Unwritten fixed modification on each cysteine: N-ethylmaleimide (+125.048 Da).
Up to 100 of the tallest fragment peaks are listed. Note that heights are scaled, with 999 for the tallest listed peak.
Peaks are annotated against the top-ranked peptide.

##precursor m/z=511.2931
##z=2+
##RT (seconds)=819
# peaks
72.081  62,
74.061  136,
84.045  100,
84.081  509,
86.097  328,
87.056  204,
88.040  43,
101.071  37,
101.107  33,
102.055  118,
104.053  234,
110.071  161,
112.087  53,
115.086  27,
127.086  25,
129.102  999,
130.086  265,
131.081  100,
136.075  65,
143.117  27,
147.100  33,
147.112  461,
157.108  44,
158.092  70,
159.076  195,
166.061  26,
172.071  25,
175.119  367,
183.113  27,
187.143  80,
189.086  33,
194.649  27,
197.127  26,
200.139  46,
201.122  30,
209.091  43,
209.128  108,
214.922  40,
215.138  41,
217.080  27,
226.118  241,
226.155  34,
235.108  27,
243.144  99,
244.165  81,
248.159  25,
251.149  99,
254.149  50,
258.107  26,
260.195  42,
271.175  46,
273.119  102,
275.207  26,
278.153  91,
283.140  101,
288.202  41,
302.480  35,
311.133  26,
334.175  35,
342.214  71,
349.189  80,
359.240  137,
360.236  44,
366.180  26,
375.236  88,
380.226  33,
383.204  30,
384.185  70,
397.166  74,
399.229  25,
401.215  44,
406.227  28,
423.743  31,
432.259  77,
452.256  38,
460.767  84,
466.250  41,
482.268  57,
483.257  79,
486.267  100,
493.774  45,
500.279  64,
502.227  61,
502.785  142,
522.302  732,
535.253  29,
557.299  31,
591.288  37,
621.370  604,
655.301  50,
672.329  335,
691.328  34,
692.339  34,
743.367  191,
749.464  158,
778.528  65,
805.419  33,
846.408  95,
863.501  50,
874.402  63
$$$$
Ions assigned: 175.12 = y1 +R, 288.20 = y2 +I, 359.24 = y3 +A, 522.30 = y4 +Y, 621.37 = y5 +V, 749.46 = y6 +K, 375.24 = y6^2, 863.50 = y7 +N, 432.26 = y7^2, 460.77 = y8^2 +G, 159.08 = b2 +TG, 273.12 = b3 +N, 401.22 = b4 +K, 500.28 = b5 +V, 157.11 = y1-H2O, 158.09 = y1-NH3, 271.18 = y2-NH3, 342.21 = y3-NH3, 423.74 = y7-NH3^2, 452.26 = y8-NH3^2, 383.20 = b4-H2O, 384.19 = b4-NH3, 482.27 = b5-H2O, 483.26 = b5-NH3, 74.06 = a1, 131.08 = a2, 502.79 = precursor-NH3^2, 334.18 = internal VYA, 72.08 = imm. V, 84.08 = imm. K-NH3, 86.10 = imm. L/I, 87.06 = imm. N, 101.11 = imm. K, 112.09 = imm. R-NH3, 136.08 = imm. Y
First choice: TGNKVYAIR, almost certain, 99%
Molecular formula: C45H76N14O13; Precursor error: +0.0 ppm; Backbone bonds with an ion: 8 of 8; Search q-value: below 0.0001; Protein match: 2,4-dienoyl-CoA reductase [(3E)-enoyl-CoA-producing], mitochondrial (Decr1, Q64591); Measured neutral mass: 1020.572 Da; Stretches of unproven order: none

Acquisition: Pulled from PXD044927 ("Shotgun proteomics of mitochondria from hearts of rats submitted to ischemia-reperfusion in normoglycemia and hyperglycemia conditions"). Sample from Rattus norvegicus. The protease used was trypsin. Spectra from Q Exactive HF.